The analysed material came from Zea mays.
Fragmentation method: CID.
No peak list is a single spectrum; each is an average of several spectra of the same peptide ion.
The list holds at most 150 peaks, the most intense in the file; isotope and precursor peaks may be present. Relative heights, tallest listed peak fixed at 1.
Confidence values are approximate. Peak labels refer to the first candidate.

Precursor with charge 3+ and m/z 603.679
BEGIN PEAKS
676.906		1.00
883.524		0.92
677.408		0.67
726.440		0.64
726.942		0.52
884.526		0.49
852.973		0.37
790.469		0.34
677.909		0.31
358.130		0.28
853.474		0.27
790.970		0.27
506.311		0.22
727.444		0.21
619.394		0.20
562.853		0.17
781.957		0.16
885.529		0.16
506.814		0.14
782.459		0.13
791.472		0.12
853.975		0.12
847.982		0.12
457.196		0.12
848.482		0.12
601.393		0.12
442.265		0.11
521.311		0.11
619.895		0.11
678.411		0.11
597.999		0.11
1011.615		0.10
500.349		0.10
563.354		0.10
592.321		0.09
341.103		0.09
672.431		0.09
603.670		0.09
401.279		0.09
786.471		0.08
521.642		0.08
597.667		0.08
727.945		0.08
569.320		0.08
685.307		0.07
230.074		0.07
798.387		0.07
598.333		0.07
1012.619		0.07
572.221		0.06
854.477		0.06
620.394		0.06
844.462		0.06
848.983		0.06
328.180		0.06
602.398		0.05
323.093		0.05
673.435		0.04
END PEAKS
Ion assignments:
y3: 401.279
y4: 500.349
y5: 601.393
y6: 672.431
y7: 786.471
y8: 883.524
y8^2: 442.265
y9: 1011.615
y9^2: 506.311
y10^2: 562.853
y11^2: 619.394
y12^2: 676.906
y13^2: 726.440
y14^2: 790.469
y15^2: 847.982
b2: 230.074
b3: 358.130
b4: 457.196
b5: 572.221
b6: 685.307
b7: 798.387
y14-NH3^2: 781.957
b3-NH3: 341.103
precursor-H2O^3: 597.667
precursor-NH3^3: 597.999
precursor^3: 603.670
internal VDL: 328.180
y9^2+i: 506.814
y10^2+i: 563.354
precursor-NH3^3+i: 598.333
y5+i: 602.398
y11^2+i: 619.895
y11^2+2i: 620.394
y6+i: 673.435
y12^2+i: 677.408
y12^2+2i: 677.909
y12^2+3i: 678.411
y13^2+i: 726.942
y13^2+2i: 727.444
y13^2+3i: 727.945
y14-NH3^2+i: 782.459
y14^2+i: 790.970
y14^2+2i: 791.472
y15^2+i: 848.482
y15^2+2i: 848.983
y8+i: 884.526
y8+2i: 885.529
y9+i: 1012.619
Interpretation: NDQVDLLKPNATVILR
Reliability: 0.99
Modifications: none; Elemental formula: C79H137N23O25; Bond coverage: 13 of 15